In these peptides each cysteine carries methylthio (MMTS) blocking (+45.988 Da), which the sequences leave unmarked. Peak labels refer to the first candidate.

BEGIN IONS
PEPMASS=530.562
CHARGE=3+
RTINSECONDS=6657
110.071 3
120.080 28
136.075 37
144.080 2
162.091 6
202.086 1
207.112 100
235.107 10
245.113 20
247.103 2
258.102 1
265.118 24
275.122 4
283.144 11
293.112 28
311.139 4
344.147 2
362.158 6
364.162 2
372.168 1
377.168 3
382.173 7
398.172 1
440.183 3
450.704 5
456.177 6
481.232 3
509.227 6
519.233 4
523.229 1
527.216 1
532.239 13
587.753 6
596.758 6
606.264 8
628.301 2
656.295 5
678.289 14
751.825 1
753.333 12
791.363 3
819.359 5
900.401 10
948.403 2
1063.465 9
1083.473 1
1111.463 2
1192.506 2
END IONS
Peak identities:
y2: 245.113
y3: 382.173
y4: 519.233
y5: 606.264
y6: 753.333
y6++: 377.168
y7: 900.401
y7++: 450.704
y8: 1063.465
y8++: 532.239
y9: 1192.506
y9++: 596.758
y10++: 678.289
y11++: 751.825
b2: 235.107
b3: 398.172
b4: 527.216
y3-H2O: 364.162
y8-H2O++: 523.229
y9-H2O++: 587.753
a2: 207.112
int. YE-CO: 265.118
int. FY-CO: 283.144
int. YE: 293.112
int. FY: 311.139
int. SHH-H2O: 344.147
int. SHH: 362.158
int. FSH: 372.168
int. FYE: 440.183
int. YEY: 456.177
int. FSHH: 509.227
Imm-H: 110.071
Imm-F: 120.080
Imm-Y: 136.075
Best candidate: SFYEYFFSHHPE
Estimated confidence: 99%
Competing matches: none
Modifications: none | Chemical formula: C78H92N16O21 | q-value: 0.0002 | Protein: Myoglobin-1 (myb-1, G3C8V8) | Protein positions: 49-60

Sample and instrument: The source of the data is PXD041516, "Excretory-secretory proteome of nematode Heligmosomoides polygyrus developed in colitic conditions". This sample is of Heligmosomoides polygyrus bakeri origin. Experimental condition: material: excretory-secretory products; time: L4 stage (6 days post infection). Protease: trypsin. Instrument for these spectra: LTQ Orbitrap Elite.